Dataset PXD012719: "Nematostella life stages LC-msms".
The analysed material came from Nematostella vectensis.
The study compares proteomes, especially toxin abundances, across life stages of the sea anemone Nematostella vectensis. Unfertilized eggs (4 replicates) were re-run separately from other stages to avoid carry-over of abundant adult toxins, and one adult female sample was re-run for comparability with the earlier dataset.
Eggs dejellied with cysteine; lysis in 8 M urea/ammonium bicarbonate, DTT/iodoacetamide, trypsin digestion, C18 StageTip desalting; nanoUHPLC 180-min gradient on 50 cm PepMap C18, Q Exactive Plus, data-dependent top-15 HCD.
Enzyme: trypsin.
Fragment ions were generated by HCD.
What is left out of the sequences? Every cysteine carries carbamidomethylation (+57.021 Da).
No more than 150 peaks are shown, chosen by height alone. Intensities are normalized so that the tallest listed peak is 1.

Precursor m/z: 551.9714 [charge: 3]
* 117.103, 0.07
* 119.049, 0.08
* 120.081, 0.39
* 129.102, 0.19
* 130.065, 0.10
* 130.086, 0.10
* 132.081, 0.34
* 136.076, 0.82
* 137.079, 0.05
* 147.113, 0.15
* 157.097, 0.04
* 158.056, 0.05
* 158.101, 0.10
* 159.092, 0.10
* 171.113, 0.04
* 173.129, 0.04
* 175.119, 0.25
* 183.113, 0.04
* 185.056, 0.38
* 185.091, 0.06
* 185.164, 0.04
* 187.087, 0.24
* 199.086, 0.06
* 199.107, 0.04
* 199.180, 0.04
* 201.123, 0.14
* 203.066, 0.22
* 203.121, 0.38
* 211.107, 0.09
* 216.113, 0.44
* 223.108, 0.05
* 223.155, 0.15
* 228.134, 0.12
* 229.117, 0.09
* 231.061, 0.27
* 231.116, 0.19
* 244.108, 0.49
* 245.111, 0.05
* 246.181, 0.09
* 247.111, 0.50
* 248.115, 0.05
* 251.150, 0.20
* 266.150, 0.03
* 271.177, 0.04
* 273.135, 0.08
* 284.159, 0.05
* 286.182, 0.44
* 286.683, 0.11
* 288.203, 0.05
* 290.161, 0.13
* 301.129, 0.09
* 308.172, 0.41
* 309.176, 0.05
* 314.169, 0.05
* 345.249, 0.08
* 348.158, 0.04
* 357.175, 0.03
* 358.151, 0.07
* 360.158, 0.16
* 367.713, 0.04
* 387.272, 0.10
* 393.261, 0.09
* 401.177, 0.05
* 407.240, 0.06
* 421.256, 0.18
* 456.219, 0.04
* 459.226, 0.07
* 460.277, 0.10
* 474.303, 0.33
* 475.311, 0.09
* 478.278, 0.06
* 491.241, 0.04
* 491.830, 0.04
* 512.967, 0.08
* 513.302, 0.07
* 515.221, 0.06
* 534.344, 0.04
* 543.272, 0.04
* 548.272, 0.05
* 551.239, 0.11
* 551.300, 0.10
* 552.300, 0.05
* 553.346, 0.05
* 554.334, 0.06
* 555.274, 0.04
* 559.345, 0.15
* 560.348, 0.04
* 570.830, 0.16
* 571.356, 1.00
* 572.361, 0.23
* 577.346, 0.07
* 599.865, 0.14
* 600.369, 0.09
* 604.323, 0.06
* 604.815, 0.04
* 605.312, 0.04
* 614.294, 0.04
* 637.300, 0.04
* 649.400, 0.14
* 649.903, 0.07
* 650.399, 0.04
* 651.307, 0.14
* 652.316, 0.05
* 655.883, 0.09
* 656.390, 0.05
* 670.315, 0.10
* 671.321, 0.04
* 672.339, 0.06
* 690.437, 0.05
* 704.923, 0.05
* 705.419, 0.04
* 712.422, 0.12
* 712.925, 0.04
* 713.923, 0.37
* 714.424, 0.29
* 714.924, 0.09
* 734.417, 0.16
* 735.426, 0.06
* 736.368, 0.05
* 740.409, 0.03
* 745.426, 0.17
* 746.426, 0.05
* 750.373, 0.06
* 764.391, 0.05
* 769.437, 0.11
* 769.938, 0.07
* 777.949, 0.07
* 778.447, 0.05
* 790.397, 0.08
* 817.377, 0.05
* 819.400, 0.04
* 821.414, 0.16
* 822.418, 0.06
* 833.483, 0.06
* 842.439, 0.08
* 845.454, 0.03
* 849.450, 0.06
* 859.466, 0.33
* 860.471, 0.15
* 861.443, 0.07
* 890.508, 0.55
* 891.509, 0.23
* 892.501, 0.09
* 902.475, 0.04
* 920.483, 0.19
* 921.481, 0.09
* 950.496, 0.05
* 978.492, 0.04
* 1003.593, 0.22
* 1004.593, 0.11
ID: DDIGIHIGVYPSVLR
Confidence: 99%
Close rivals: -
Elemental formula: C75H120N20O22; Calculated mass: 1652.8886 Da; Precursor error: +2.3 ppm; Explained intensity: 40%; Bonds covered: 12 of 14; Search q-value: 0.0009; From protein: Tripeptidyl-peptidase 1 (NEMVEDRAFT_v1g242624, A7S3J9); Organism: Nematostella vectensis; Precursor neutral mass: 1652.892 Da; Termini: one end was not made by the enzyme
Annotated peaks: 136.076 is immonium Y | 137.079 is immonium Y isotope | 175.119 is y1 | 203.066 is a2 | 231.061 is b2 | 266.150 is int PSV-H2O | 271.177 is y2-NH3 | 284.159 is int PSV | 286.182 is y5 2+ | 286.683 is y5 2+ isotope | 288.203 is y2 | 308.172 is int GIH | 309.176 is int GIH isotope | 348.158 is int YPS | 367.713 is y6 2+ | 387.272 is y3 | 407.240 is int HIGV | 421.256 is int IGIH | 474.303 is y4 | 475.311 is y4 isotope | 554.334 is y5-NH3 | 570.830 is y10 2+ | 571.356 is y5 | 572.361 is y5 isotope | 651.307 is b6 | 652.316 is b6 isotope | 655.883 is y12 2+ | 656.390 is y12 2+ isotope | 712.422 is y13 2+ | 712.925 is y13 2+ isotope | 734.417 is y6 | 735.426 is y6 isotope | 764.391 is b7 | 821.414 is b8 | 822.418 is b8 isotope | 833.483 is y7 | 890.508 is y8 | 891.509 is y8 isotope | 902.475 is b9-H2O | 920.483 is b9 | 921.481 is b9 isotope | 1003.593 is y9 | 1004.593 is y9 isotope